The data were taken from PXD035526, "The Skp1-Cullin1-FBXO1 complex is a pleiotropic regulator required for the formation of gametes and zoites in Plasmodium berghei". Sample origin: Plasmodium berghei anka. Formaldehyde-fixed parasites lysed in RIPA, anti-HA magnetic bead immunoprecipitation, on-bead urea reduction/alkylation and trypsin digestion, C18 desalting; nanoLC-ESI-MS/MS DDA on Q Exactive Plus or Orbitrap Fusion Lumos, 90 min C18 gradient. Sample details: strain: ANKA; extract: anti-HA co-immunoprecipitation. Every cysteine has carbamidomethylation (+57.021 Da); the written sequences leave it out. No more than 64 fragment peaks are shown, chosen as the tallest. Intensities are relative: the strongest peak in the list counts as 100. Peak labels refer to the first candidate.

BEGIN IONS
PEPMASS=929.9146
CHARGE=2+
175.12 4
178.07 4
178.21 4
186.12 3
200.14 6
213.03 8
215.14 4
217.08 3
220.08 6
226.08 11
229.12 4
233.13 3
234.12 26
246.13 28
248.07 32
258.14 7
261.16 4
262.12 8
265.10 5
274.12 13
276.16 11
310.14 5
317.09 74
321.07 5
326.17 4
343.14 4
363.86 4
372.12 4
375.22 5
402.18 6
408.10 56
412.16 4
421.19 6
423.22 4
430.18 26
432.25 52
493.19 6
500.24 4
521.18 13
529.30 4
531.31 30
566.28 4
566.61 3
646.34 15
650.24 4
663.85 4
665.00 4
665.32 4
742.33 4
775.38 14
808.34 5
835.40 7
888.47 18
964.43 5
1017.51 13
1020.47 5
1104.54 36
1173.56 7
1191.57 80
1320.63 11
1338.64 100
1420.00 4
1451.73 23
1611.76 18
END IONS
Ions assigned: 276.16 y2 | 375.22 y3 | 432.25 y4 | 531.31 y5 | 646.34 y6 | 775.38 y7 | 888.47 y8 | 1017.51 y9 | 1104.54 y10 | 1191.57 y11 | 1338.64 y12 | 1451.73 y13 | 1611.76 y14 | 248.07 b2 | 408.10 b3 | 521.18 b4 | 258.14 y2-H2O | 1173.56 y11-H2O | 1320.63 y12-H2O | 650.24 b5-H2O | 220.08 a2 | 493.19 a4 | 217.08 int SE | 229.12 int VE | 246.13 int CI-CO | 261.16 int IF | 274.12 int CI | 321.07 int CC | 421.19 int CIF
Best hit: SCCIFSSELEDVGVEK (0.99)
Modified residues: only the fixed ones
Monoisotopic mass: 1857.8125 Da
Precursor mass error: +1.2 ppm
Precursor neutral mass: 1857.815 Da
Residues the ladder does not order: S1-C2, E15-K16